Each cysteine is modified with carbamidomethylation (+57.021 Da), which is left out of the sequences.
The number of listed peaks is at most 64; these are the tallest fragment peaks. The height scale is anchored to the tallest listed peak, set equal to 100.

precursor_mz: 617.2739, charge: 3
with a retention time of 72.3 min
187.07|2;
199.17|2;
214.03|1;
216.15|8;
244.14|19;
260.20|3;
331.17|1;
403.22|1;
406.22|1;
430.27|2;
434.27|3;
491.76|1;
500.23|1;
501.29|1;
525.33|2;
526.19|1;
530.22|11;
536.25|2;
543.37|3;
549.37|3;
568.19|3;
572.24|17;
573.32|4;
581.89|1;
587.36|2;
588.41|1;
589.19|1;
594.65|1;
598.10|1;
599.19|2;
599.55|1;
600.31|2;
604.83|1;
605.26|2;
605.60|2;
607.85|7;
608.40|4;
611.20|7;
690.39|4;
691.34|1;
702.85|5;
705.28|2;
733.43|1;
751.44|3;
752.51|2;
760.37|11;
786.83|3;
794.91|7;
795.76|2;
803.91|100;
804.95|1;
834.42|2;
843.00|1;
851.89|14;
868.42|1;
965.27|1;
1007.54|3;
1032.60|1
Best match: GWSDCVYDNHQVEIK
Confidence: high
Molecular formula: C80H116N22O27S
Precursor mass error: -5.5 ppm
Intensity explained: 60%
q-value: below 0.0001
Protein: Uncharacterized protein (AB1Y20_011375, A0AB34IPZ0)
Protein positions: 658-672
Species: Prymnesium parvum
Order not fixed by the main ion series: G1-W2, C5-D8, H10-E13, I14-K15
Interpreted peaks: 260.20 is y2 | 434.27 is y7++ | 702.85 is y11++ | 760.37 is y12++ | 803.91 is y13++ | 244.14 is b2 | 549.37 is b9++ | 751.44 is y12-H2O++ | 794.91 is y13-H2O++ | 530.22 is y13-H2O+++ | 786.83 is b13-H2O++ | 216.15 is a2

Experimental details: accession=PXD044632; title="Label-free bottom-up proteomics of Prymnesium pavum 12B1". The sample derives from Prymnesium parvum. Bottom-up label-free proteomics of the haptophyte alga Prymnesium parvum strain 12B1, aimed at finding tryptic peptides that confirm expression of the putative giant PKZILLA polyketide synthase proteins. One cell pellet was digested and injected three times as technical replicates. Conditions of this sample: strain: 12B1; material: lyophilized cell pellet; extract: tryptic peptides (urea/SDS lysate). The protease used was trypsin. Fragment spectra were generated by CID and measured on Orbitrap Fusion. Expect fragment mass errors of up to 0.5 m/z.